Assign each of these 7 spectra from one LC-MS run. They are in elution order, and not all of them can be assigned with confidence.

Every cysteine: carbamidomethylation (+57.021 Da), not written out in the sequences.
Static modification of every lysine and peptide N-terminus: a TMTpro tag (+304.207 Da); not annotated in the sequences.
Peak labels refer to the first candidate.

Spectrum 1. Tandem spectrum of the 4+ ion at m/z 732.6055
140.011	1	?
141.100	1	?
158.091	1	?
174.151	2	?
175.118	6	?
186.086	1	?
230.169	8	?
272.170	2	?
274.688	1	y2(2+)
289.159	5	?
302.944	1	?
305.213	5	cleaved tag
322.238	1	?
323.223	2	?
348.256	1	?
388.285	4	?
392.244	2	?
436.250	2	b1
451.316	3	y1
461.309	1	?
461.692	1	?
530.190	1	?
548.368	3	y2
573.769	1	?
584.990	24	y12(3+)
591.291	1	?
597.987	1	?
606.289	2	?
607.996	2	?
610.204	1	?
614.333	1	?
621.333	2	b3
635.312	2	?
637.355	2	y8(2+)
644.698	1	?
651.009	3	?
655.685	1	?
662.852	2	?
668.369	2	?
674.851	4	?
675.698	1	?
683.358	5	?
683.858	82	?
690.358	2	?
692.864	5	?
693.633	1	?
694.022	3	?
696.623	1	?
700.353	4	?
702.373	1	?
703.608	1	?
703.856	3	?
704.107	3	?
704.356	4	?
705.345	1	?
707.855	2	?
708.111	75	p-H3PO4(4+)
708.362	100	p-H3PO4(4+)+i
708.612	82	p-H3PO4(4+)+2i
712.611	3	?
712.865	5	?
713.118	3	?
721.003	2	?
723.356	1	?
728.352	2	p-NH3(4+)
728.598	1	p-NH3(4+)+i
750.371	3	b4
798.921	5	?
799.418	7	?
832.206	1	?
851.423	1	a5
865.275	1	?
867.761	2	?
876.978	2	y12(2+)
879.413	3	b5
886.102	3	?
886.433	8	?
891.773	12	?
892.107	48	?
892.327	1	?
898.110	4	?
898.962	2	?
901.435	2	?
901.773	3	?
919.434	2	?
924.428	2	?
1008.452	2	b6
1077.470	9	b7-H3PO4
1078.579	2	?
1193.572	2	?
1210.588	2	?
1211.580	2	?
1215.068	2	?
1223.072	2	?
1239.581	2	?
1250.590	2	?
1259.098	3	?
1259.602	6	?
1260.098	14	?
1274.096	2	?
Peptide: MGQEEES[Phospho]PPREERPQQSPK (confidence 90%); or MGQEEESPPREERPQQS[Phospho]PK (confidence 5%)
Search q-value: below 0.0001; Protein's organism: Homo sapiens; Residues whose order the peaks leave open: G2-Q3, P8-E11, E12-S17

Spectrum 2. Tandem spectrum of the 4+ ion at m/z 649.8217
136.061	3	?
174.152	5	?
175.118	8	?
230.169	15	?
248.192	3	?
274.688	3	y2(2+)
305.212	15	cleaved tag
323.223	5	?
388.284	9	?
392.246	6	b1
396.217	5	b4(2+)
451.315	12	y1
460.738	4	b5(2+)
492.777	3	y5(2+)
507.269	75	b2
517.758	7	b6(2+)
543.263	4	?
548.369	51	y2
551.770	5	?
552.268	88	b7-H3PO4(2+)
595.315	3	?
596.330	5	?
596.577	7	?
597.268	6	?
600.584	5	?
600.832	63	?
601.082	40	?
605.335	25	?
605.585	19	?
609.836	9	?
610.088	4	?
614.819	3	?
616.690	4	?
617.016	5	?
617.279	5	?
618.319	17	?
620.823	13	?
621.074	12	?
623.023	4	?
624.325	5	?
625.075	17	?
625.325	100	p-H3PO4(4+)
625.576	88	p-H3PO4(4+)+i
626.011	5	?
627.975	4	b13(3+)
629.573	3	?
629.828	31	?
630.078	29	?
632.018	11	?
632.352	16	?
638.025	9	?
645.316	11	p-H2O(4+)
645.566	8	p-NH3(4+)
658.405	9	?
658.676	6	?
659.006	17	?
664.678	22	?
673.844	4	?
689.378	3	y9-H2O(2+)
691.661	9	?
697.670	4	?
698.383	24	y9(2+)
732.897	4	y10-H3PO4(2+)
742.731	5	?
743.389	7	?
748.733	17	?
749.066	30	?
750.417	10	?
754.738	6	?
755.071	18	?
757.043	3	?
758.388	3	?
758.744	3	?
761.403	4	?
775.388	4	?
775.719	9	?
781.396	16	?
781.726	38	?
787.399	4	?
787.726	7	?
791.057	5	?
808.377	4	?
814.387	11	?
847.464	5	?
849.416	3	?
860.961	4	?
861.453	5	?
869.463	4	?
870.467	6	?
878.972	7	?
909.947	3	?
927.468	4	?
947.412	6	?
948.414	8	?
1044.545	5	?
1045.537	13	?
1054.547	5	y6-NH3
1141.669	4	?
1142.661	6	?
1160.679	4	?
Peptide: SDQRENS[Phospho]PVQSIRS[Phospho]PK (confidence 85%); or SDQRENS[Phospho]PVQS[Phospho]IRSPK (confidence 10%)
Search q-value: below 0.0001; Residues whose order the peaks leave open: Q3-R4, P8-S11, I12-R13

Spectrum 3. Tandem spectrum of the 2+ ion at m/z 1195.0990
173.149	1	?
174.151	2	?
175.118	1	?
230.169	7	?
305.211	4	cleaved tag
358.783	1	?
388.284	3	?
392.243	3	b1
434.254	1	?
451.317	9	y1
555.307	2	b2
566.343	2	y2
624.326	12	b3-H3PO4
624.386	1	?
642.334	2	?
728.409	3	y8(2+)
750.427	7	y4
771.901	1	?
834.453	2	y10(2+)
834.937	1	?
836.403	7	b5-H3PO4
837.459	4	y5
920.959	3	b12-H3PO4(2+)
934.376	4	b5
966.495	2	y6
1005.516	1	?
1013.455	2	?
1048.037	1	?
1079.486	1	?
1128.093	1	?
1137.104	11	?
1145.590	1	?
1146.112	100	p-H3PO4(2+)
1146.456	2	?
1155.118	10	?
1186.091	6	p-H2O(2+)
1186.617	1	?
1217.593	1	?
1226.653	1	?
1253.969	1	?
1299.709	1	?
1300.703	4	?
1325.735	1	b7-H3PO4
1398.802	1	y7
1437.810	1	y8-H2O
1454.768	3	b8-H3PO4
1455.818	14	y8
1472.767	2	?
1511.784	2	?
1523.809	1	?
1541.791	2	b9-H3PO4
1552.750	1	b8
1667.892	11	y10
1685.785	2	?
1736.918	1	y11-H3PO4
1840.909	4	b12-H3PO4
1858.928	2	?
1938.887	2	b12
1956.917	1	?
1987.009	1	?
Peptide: SYS[Phospho]PDGKESPSDK (confidence 99%)
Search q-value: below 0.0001; Residues whose order the peaks leave open: P4-D5, P10-S11

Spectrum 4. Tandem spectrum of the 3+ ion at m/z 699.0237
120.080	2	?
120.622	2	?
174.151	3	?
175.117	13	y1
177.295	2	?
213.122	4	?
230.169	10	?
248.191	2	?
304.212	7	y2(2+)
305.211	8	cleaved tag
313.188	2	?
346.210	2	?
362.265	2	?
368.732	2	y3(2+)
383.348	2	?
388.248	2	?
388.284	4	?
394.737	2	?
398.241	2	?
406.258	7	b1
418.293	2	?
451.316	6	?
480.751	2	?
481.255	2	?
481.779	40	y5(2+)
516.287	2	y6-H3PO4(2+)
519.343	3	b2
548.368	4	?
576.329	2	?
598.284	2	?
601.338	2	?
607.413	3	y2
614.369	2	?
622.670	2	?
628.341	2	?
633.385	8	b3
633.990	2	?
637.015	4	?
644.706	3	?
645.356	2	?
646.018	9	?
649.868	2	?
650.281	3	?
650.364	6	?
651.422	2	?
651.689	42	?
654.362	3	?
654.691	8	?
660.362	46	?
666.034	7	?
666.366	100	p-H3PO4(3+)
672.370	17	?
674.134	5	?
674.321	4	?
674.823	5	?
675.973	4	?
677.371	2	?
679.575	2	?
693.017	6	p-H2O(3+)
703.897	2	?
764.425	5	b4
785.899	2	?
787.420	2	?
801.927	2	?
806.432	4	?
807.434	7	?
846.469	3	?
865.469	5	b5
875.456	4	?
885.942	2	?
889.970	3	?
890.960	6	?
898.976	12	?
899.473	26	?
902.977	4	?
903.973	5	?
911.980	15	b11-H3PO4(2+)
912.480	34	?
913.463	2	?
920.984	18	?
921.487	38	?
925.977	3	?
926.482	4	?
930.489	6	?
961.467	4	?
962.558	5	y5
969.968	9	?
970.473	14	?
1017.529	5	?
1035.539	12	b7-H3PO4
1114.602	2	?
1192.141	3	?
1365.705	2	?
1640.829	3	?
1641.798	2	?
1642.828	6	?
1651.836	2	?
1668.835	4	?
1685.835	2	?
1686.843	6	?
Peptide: TLNMTTS[Phospho]PEEKR (confidence 98%)
Residues whose order the peaks leave open: T6-S7, P8-E9

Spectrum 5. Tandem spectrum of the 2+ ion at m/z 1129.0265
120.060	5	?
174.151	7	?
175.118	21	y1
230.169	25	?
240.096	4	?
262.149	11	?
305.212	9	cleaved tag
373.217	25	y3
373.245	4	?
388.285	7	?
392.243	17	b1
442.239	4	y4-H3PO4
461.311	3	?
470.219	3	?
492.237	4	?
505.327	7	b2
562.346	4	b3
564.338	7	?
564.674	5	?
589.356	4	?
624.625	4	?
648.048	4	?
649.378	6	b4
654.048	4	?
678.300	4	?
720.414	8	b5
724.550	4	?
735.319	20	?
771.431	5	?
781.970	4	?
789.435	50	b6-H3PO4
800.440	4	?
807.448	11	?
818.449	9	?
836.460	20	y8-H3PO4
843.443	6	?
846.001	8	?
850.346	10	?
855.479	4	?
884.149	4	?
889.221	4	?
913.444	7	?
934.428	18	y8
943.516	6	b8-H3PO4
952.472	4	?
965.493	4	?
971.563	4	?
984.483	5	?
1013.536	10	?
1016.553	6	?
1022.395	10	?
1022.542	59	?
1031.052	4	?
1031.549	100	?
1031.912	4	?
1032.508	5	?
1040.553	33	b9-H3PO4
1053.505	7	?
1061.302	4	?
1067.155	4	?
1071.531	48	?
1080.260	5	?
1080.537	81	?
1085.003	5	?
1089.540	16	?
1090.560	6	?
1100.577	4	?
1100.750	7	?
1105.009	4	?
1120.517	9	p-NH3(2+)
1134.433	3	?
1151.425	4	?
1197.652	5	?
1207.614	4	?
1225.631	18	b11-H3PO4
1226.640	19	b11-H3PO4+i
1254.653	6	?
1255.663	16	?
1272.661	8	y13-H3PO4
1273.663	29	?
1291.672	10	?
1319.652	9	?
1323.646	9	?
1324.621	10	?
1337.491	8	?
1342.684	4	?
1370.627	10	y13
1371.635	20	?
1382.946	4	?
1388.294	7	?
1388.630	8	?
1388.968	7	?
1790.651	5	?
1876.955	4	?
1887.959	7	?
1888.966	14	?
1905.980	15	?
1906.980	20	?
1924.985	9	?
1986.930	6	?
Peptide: SLGSAS[Phospho]PGPGQPPLSS[Phospho]PTR (confidence 95%)
Protein's organism: Homo sapiens; Residues whose order the peaks leave open: P7-Q11, P12-S16, P17-T18

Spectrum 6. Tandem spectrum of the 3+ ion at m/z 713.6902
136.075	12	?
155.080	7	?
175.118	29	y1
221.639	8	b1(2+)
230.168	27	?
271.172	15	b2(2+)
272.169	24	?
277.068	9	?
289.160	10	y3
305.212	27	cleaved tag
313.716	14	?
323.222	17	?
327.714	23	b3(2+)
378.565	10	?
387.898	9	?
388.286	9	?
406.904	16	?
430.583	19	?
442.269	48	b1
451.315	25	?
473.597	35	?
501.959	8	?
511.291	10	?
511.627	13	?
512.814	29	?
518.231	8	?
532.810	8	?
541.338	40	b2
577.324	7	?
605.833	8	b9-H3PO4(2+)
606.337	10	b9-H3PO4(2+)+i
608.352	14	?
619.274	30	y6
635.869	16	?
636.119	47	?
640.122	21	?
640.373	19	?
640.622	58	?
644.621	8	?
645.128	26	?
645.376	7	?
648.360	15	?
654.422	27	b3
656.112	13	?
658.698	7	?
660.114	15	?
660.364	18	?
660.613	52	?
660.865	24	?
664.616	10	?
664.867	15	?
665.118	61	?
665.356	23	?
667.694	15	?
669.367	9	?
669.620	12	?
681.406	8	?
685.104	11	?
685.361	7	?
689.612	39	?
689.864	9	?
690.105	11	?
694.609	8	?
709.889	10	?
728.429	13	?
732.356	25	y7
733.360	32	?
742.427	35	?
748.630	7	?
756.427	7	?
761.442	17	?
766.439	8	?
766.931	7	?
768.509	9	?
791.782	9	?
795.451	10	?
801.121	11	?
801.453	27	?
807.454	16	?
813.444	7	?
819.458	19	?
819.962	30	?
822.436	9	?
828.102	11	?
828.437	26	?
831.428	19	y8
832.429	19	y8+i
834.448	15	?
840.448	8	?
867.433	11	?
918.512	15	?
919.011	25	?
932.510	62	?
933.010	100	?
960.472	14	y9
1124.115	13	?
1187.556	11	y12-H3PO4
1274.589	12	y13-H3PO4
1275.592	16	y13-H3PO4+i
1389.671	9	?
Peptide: HVILSGS[Phospho]TEVISNEGGR (confidence 45%); or HVILSGST[Phospho]EVISNEGGR (confidence 30%); or HVILS[Phospho]GSTEVISNEGGR (confidence 25%)

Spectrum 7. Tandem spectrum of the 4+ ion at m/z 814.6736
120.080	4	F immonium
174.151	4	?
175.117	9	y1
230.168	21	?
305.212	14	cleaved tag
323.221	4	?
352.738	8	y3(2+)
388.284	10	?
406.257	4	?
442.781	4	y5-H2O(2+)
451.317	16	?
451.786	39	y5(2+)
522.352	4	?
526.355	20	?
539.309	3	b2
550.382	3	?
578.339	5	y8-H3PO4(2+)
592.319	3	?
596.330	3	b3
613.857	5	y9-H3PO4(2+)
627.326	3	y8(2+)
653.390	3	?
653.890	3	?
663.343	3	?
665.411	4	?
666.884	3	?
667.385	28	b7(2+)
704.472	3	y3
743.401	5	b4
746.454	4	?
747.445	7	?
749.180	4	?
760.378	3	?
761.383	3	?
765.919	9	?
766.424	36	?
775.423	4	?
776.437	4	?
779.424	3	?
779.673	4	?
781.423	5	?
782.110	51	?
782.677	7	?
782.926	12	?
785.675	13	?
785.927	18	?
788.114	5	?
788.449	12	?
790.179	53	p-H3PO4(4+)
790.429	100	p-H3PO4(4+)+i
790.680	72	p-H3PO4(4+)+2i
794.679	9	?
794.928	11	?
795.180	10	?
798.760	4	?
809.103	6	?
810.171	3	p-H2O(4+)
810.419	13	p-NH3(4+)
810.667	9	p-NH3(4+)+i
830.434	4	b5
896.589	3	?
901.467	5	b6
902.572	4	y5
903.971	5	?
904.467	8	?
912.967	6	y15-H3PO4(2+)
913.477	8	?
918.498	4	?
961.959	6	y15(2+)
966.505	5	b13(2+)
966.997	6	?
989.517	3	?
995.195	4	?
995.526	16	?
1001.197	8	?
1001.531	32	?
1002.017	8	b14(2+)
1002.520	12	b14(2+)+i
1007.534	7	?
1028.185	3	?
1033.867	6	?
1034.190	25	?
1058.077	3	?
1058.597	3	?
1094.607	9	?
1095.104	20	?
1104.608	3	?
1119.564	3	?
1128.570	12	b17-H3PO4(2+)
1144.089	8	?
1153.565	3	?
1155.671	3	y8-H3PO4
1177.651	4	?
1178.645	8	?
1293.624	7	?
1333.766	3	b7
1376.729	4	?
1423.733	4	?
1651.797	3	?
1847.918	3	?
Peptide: FSGFSAKPNNSGEAPSS[Phospho]PTPKR (confidence 85%); or FSGFSAKPNNSGEAPS[Phospho]SPTPKR (confidence 15%)
Protein's organism: Homo sapiens; Residues whose order the peaks leave open: F1-S2, P8-E13, P15-S17, P18-T19, P20-K21

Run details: Species in the dataset: Homo sapiens and Bos taurus. The study develops a post-labelling treatment to reverse over-labelling of serine, threonine and tyrosine residues by NHS-ester isobaric (TMT) reagents, aiming to improve identification and quantitation. A BSA/casein digest was treated with methanol, ammonium hydroxide, hydroxylamine or methylamine, and TMTpro-labelled Expi293 human cell peptides were quenched with Tris, hydroxylamine or methylamine, then pooled and phospho-enriched to test compatibility with phosphopeptides. Protease used: trypsin. Fragmentation by HCD; spectra measured on Orbitrap Ascend.